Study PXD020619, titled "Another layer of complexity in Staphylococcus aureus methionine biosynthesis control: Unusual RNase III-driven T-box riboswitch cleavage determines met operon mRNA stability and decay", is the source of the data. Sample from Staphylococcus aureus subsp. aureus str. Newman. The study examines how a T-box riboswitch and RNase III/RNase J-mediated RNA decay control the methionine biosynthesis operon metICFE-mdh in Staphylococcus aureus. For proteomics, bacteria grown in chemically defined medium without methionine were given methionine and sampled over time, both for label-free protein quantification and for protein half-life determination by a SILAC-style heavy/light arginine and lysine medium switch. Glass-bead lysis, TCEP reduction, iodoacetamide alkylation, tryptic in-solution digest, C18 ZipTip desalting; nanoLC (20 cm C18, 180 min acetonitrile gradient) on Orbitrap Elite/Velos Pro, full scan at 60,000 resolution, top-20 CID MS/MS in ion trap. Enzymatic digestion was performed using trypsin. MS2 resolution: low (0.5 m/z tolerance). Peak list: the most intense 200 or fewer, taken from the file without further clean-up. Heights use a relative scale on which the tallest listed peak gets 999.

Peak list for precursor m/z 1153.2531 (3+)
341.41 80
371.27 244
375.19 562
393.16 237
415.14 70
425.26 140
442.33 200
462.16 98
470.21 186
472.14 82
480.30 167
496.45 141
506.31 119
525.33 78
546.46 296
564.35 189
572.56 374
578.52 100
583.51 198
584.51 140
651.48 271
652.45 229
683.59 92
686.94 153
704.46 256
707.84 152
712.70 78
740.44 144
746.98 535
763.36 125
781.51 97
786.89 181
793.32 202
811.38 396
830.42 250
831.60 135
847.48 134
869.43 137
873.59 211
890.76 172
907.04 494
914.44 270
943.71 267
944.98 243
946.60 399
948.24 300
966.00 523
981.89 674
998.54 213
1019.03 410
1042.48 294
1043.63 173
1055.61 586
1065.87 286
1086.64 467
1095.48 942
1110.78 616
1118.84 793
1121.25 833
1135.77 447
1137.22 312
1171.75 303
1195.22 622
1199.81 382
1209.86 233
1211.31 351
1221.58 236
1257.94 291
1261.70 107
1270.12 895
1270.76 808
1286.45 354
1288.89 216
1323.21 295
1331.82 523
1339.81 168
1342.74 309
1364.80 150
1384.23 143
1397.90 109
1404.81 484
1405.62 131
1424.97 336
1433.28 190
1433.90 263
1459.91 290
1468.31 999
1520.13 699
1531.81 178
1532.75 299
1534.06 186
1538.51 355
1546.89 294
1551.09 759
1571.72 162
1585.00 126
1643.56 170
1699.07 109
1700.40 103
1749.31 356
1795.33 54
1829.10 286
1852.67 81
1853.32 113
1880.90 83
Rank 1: GTSIFPTPVVGMVGLIENVNYLNDFEPQVGDK[Label:13C(6)15N(2)]
How sure: 0.90
Also possible: none found
Modified residues: a heavy SILAC label on K32 | Elemental formula: C150[13C]6H241N35[15N]2O49S | Calculated monoisotopic mass: 3456.7367 Da | Intensity explained: 15% | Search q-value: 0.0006 | Source protein: Phosphoribosylformylglycinamidine synthase subunit PurL (purL, A6QFS7) | Protein positions: 542-573 | Order taken from the database: G1-F5, P6-T7, P8-V13, G14-I16, N20-Y21, L22-N23, D24-F25, P27-K32
Annotation: 341.41 = b4-H2O+, 506.31 = b5+, 651.48 = y6+, 704.46 = b7+, 763.36 = y7-NH3+, 907.04 = b18++, 944.98 = y16++, 1042.48 = y9+, 1043.63 = y9+ isotope, 1086.64 = y19++, 1095.48 = b21++, 1199.81 = b23-H2O++, 1339.81 = b25++, 1546.89 = y13+, 1643.56 = b31-H2O++, 1699.07 = b17+